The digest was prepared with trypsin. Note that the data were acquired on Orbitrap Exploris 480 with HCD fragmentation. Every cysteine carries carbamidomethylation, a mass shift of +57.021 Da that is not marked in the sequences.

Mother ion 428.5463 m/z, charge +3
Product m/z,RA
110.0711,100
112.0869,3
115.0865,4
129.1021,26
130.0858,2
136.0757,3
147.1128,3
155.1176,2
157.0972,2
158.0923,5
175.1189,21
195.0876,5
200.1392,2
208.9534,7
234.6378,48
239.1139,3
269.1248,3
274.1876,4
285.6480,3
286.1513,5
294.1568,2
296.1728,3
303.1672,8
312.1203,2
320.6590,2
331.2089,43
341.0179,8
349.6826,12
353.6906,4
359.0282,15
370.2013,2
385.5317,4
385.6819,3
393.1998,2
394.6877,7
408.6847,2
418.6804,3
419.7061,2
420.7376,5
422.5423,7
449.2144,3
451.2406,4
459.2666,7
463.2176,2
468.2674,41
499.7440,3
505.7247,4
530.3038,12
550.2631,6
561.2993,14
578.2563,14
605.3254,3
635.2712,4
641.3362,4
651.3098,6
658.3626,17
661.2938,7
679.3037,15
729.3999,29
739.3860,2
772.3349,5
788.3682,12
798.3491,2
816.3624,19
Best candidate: ERYETHHGVR
P(correct): 0.99
PTMs: none; Elemental formula: C54H82N20O17; Mass error: +0.3 ppm; Explained intensity: 70%; Backbone bonds with an ion: 9 of 9; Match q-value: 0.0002; Precursor neutral mass: 1282.617 Da
Assignments:
- H immonium, 110.0711
- R-17 immonium, 112.0869
- internal GV-28, 129.1021
- Y immonium, 136.0757
- internal GV, 157.0972
- y1-17, 158.0923
- y1, 175.1189
- internal HG, 195.0876
- y4^2+, 234.6378
- internal TH, 239.1139
- b2-17, 269.1248
- y2, 274.1876
- b2, 286.1513
- internal HGV, 294.1568
- y5^2+, 303.1672
- y3, 331.2089
- y6^2+, 353.6906
- y9^3+, 385.5317
- b6^2+, 408.6847
- precursor-18^3+, 422.5423
- b3, 449.2144
- y4-17, 451.2406
- y4, 468.2674
- y8^2+, 499.7440
- b8^2+, 505.7247
- a4, 550.2631
- b4, 578.2563
- y5, 605.3254
- a5, 651.3098
- b5-18, 661.2938
- b5, 679.3037
- a6, 788.3682
- b6-18, 798.3491
- b6, 816.3624